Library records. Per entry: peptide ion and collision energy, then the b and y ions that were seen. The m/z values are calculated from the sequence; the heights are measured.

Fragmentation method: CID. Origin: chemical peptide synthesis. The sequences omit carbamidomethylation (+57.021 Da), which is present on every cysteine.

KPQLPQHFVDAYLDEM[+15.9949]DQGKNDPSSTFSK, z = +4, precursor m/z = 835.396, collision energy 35
BEGIN PEAKS
285.150;1 <y5++>,
326.184;5 <b8+++>,
328.666;1 <y6++>,
354.214;3 <b3>,
359.206;5 <b9+++>,
370.852;3 <y10+++>,
377.193;3 <y7++>,
381.213;5 <y3>,
415.238;23 <b7++>,
421.228;1 <b11+++>,
432.546;4 <y12+++>,
434.706;3 <y8++>,
467.298;14 <b4>,
470.888;3 <y13+++>,
475.582;8 <b12+++>,
482.261;5 <y4>,
488.772;45 <b8++>,
491.727;3 <y9++>,
513.277;8 <b13+++>,
519.900;3 <y14+++>,
538.306;34 <b9++>,
551.619;3 <b14+++>,
555.775;1 <y10++>,
562.914;4 <y15+++>,
564.350;7 <b5>,
569.293;16 <y5>,
584.286;5 <y11++>,
594.633;4 <b15+++>,
595.819;46 <b10++>,
601.256;4 <y16+++>,
631.338;51 <b11++>,
638.951;5 <y17+++>,
643.645;5 <b16+++>,
648.315;23 <y12++>,
656.325;11 <y6>,
692.409;27 <b6>,
693.305;15 <y18+++>,
705.828;11 <y13++>,
712.870;35 <b12++>,
716.984;9 <y19+++>,
724.674;15 <b18+++>,
753.378;100 <y7>,
755.327;36 <y20+++>,
769.412;45 <b13++>,
779.346;23 <y14++>,
786.379;12 <b20+++>,
788.350;15 <y21+++>,
824.393;18 <b21+++>,
826.925;54 <b14++>,
829.468;5 <b7>,
843.867;5 <y15++>,
862.736;42 <b22+++>,
868.405;16 <y8>,
883.059;11 <y23+++>,
891.446;5 <b15++>,
895.087;7 <b23+++>,
901.381;38 <y16++>,
924.097;4 <b24+++>,
925.745;8 <y24+++>,
953.108;7 <b25+++>,
957.923;64 <y17++>,
964.964;11 <b16++>,
976.536;12 <b8>,
982.448;14 <y9>,
986.791;12 <b26+++>,
995.791;15 <y26+++>,
1022.478;36 <b17++>,
1035.813;5 <b27+++>,
1038.477;11 <y27+++>,
1039.455;51 <y18++>,
1064.824;12 <b28+++>,
1070.828;28 <y28+++>,
1074.973;27 <y19++>,
1075.605;32 <b9>,
1086.507;20 <b18++>,
1110.543;5 <y10>,
1115.018;8 <b19++>,
1132.487;95 <y20++>,
1167.564;11 <y11>,
1182.021;84 <y21++>,
1190.632;4 <b10>,
1255.555;24 <y22++>,
1261.669;4 <b11>,
1293.600;1 <b22++>,
1295.623;7 <y12>,
1385.642;3 <b24++>,
1388.114;1 <y24++>,
1410.650;3 <y13>,
1424.732;1 <b12>,
1429.159;3 <b25++>,
1436.640;3 <y25++>
END PEAKS

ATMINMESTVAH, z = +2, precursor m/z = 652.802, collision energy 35
BEGIN PEAKS
227.114;4 <y2>,
304.133;7 <b3>,
326.182;7 <y3>,
417.217;14 <b4>,
427.230;11 <y4>,
444.698;1 <y8++>,
501.240;4 <y9++>,
514.262;46 <y5>,
531.260;10 <b5>,
566.760;53 <y10++>,
617.284;8 <y11++>,
643.305;43 <y6>,
662.300;6 <b6>,
774.345;39 <y7>,
791.343;8 <b7>,
878.375;5 <b8>,
888.388;100 <y8>,
979.422;4 <b9>,
1001.472;31 <y9>,
1078.491;2 <b10>,
1132.513;14 <y10>,
1149.528;3 <b11>
END PEAKS

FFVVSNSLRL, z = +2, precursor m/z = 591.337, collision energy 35
BEGIN PEAKS
288.203;12 <y2>,
295.144;54 <b2>,
394.213;48 <b3>,
401.287;7 <y3>,
444.269;7 <y8++>,
488.319;10 <y4>,
493.281;22 <b4>,
517.803;14 <y9++>,
525.790;100 <b9++>,
580.313;6 <b5>,
602.362;21 <y5>,
689.394;83 <y6>,
694.356;3 <b6>,
781.388;3 <b7>,
788.462;83 <y7>,
887.531;78 <y8>,
894.472;5 <b8>,
1034.599;2 <y9>,
1050.573;2 <b9>
END PEAKS

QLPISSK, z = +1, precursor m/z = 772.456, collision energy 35
BEGIN PEAKS
321.177;13 <y3>,
339.203;2 <b3>,
434.261;4 <y4>,
452.287;3 <b4>,
531.314;100 <y5>,
539.319;3 <b5>,
626.351;22 <b6>,
644.398;9 <y6>
END PEAKS

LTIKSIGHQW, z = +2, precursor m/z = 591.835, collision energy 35
BEGIN PEAKS
205.097;9 <y1>,
215.139;5 <b2>,
320.664;1 <y5++>,
328.223;2 <b3>,
328.721;1 <b6++>,
333.156;12 <y2>,
357.231;2 <b7++>,
425.761;12 <b8++>,
428.227;6 <y7++>,
456.318;5 <b4>,
470.215;10 <y3>,
484.769;20 <y8++>,
489.790;100 <b9++>,
527.236;28 <y4>,
535.293;25 <y9++>,
543.350;11 <b5>,
640.320;10 <y5>,
656.434;13 <b6>,
713.456;10 <b7>,
727.352;44 <y6>,
850.515;57 <b8>,
855.447;25 <y7>,
968.531;13 <y8>,
978.573;14 <b9>,
1069.579;2 <y9>
END PEAKS

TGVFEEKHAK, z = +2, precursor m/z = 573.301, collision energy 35
BEGIN PEAKS
218.150;18 <y2>,
258.145;27 <b3>,
306.677;4 <y5++>,
355.209;45 <y3>,
371.198;4 <y6++>,
396.200;3 <b7++>,
405.213;10 <b4>,
444.732;60 <y7++>,
464.730;27 <b8++>,
483.304;29 <y4>,
494.267;26 <y8++>,
500.248;31 <b9++>,
522.777;35 <y9++>,
534.256;32 <b5>,
612.346;32 <y5>,
663.298;16 <b6>,
741.389;48 <y6>,
791.393;31 <b7>,
888.457;100 <y7>,
928.452;7 <b8>,
987.526;7 <y8>,
999.489;53 <b9>,
1044.547;2 <y9>
END PEAKS

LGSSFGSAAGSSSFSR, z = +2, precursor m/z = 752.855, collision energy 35
BEGIN PEAKS
258.145;2 <b3>,
262.151;3 <y2>,
345.177;4 <b4>,
409.219;10 <y3>,
492.245;10 <b5>,
496.251;15 <y4>,
549.267;6 <b6>,
580.770;3 <y12++>,
583.283;23 <y5>,
624.286;9 <y13++>,
636.299;6 <b7>,
667.802;10 <y14++>,
670.315;23 <y6>,
696.313;14 <y15++>,
707.336;14 <b8>,
727.337;100 <y7>,
778.373;11 <b9>,
798.374;67 <y8>,
835.394;5 <b10>,
869.411;38 <y9>,
922.427;4 <b11>,
956.443;28 <y10>,
1009.458;3 <b12>,
1013.465;73 <y11>,
1096.491;2 <b13>,
1160.533;16 <y12>,
1247.565;3 <y13>,
1330.591;2 <b15>
END PEAKS

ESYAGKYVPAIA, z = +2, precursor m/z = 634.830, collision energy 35
BEGIN PEAKS
203.139;3 <y2>,
318.653;2 <b6++>,
371.229;33 <y4>,
451.182;2 <b4>,
470.297;2 <y5>,
498.245;3 <b9++>,
508.204;2 <b5>,
526.792;2 <y10++>,
533.764;16 <b10++>,
570.308;2 <y11++>,
590.306;100 <b11++>,
761.456;1 <y7>,
799.362;2 <b7>,
818.477;5 <y8>,
889.514;2 <y9>,
898.430;47 <b8>,
1052.578;2 <y10>,
1066.520;14 <b10>
END PEAKS

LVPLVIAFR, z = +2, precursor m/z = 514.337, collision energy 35
BEGIN PEAKS
175.119;2 <y1>,
213.160;7 <b2>,
322.187;3 <y2>,
393.224;2 <y3>,
408.261;100 <y7++>,
423.297;1 <b4>,
457.795;6 <y8++>,
506.309;10 <y4>,
522.365;1 <b5>,
605.377;2 <y5>,
635.449;2 <b6>,
706.486;3 <b7>,
815.514;31 <y7>
END PEAKS

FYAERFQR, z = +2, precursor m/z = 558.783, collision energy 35
BEGIN PEAKS
175.119;28 <y1>,
303.677;100 <y4++>,
311.139;39 <b2>,
368.198;4 <y5++>,
382.176;12 <b3>,
403.717;26 <y6++>,
450.246;49 <y3>,
471.727;5 <b7++>,
485.249;65 <y7++>,
511.219;11 <b4>,
606.347;16 <y4>,
667.320;28 <b5>,
735.390;4 <y5>,
806.427;14 <y6>,
814.388;12 <b6>,
942.447;65 <b7>,
969.490;2 <y7>
END PEAKS

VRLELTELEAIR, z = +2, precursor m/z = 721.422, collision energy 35
BEGIN PEAKS
256.177;5 <b2>,
288.203;4 <y2>,
356.721;2 <b6++>,
359.240;17 <y3>,
365.708;1 <y6++>,
369.261;2 <b3>,
416.232;1 <y7++>,
421.243;2 <b7++>,
472.774;3 <y8++>,
477.785;5 <b8++>,
488.283;4 <y4>,
498.303;15 <b4>,
537.295;2 <y9++>,
542.306;5 <b9++>,
577.824;5 <b10++>,
593.838;3 <y10++>,
601.367;31 <y5>,
611.388;6 <b5>,
634.366;6 <b11++>,
671.888;8 <y11++>,
712.435;100 <b6>,
730.409;6 <y6>,
831.457;23 <y7>,
841.478;28 <b7>,
944.541;34 <y8>,
954.562;11 <b8>,
1073.584;13 <y9>,
1083.604;38 <b9>,
1154.642;18 <b10>,
1186.668;36 <y10>,
1267.726;24 <b11>
END PEAKS

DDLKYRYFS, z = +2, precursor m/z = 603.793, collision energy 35
BEGIN PEAKS
231.061;2 <b2>,
253.118;1 <y2>,
344.145;4 <b3>,
396.206;2 <b6++>,
416.182;1 <y3>,
432.224;15 <y6++>,
472.240;2 <b4>,
477.738;3 <b7++>,
488.766;100 <y7++>,
546.280;20 <y8++>,
551.272;12 <b8++>,
572.283;19 <y4>,
635.304;2 <b5>,
735.346;55 <y5>,
791.405;9 <b6>,
863.441;15 <y6>,
954.468;4 <b7>,
976.525;2 <y7>
END PEAKS

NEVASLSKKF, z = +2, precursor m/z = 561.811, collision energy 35
BEGIN PEAKS
166.086;4 <y1>,
244.093;61 <b2>,
294.181;20 <y2>,
343.161;74 <b3>,
390.734;2 <y7++>,
414.198;17 <b4>,
415.224;4 <b8++>,
422.276;8 <y3>,
440.269;34 <y8++>,
479.272;20 <b9++>,
501.230;9 <b5>,
504.790;15 <y9++>,
509.308;24 <y4>,
614.314;4 <b6>,
622.392;13 <y5>,
701.346;8 <b7>,
709.424;47 <y6>,
780.461;100 <y7>,
829.441;13 <b8>,
879.530;66 <y8>,
957.536;9 <b9>
END PEAKS